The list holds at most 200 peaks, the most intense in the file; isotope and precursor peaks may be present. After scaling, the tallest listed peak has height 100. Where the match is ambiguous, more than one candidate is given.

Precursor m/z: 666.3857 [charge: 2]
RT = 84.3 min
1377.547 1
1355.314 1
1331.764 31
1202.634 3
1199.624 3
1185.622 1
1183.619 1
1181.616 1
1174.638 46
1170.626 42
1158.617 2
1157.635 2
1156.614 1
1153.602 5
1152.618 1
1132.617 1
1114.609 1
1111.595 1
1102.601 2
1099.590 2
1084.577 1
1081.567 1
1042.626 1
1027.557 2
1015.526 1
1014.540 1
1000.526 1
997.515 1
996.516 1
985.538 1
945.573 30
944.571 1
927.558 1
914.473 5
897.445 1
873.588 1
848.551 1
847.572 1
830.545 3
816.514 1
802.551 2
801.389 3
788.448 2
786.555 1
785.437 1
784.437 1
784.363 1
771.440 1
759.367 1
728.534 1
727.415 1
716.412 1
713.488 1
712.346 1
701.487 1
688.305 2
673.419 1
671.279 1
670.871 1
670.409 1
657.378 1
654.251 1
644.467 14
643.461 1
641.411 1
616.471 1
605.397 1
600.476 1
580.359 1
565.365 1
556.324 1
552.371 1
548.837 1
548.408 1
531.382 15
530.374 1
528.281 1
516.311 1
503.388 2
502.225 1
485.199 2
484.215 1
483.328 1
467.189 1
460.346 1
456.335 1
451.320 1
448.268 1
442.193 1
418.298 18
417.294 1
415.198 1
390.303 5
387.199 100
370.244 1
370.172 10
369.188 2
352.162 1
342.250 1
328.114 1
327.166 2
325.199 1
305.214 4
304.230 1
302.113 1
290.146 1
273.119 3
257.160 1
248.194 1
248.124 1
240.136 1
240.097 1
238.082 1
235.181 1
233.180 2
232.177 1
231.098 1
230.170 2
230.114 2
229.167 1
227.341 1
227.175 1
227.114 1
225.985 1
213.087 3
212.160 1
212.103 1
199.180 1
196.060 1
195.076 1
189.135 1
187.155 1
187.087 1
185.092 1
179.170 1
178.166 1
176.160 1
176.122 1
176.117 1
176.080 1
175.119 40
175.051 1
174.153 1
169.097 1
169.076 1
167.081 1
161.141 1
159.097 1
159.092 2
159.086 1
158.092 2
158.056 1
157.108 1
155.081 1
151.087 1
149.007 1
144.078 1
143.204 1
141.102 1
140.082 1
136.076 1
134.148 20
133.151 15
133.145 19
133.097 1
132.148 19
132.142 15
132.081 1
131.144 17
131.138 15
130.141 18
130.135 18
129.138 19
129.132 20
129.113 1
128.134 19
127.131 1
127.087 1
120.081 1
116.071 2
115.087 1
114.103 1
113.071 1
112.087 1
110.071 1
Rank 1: (+304.21)-LILWDPDR, probability 0.99
Mods: a TMTpro tag on the N-terminus
Chemical formula: C56[13C]7H99N13[15N]2O16
Theoretical neutral mass: 1330.7570 Da
Cleavages seen: 7 of 7
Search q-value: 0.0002
Annotation: 387.199 y3; 175.119 y1; 1331.764 precursor; 945.573 b5; 129.132 reporter; 134.148 reporter; 129.138 reporter; 128.134 reporter; 133.145 reporter; 132.148 reporter; 130.135 reporter; 130.141 reporter; 418.298 b1; 131.144 reporter; 131.138 reporter; 132.142 reporter; 531.382 b2; 133.151 reporter; 644.467 b3; 370.172 y3-NH3; 390.303 a1; 914.473 y7; 305.214 cleaved tag; 801.389 y6; 273.119 y2-NH3; 830.545 b4; 213.087 internal-DP; 485.199 y4-NH3; 159.092 imm W; 158.092 y1-NH3; 802.551 a4; 503.388 a2; 688.305 y5; 369.188 y3-H2O; 112.087 imm R-NH3; 502.225 y4; 290.146 y2; 185.092 internal-DP-CO; 616.471 a3; 227.175 internal-IL; 302.113 internal-WD; 415.198 internal-LWD; 157.108 y1-H2O; 328.114 internal-DPD; 199.180 internal-IL-CO; 671.279 y5-NH3; 528.281 internal-ILWD; 484.215 y4-H2O; 176.122 y1 M+1; 784.363 y6-NH3; 897.445 y7-NH3; 129.113 imm R; 657.378 precursor-H2O++; 127.131 reporter; 159.097 y1-NH3 M+1; 927.558 b5-H2O; 1042.626 b6

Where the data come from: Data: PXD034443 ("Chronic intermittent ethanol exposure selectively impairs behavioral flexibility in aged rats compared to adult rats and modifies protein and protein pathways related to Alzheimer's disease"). Sample: Rattus norvegicus. Conditions of this sample: material: hippocampus; time: aged (70 weeks old at start); tmt mix: ethanol gavage and water gavage rats; fraction: 11. Digestion enzyme: trypsin. Data acquired on Q Exactive HF.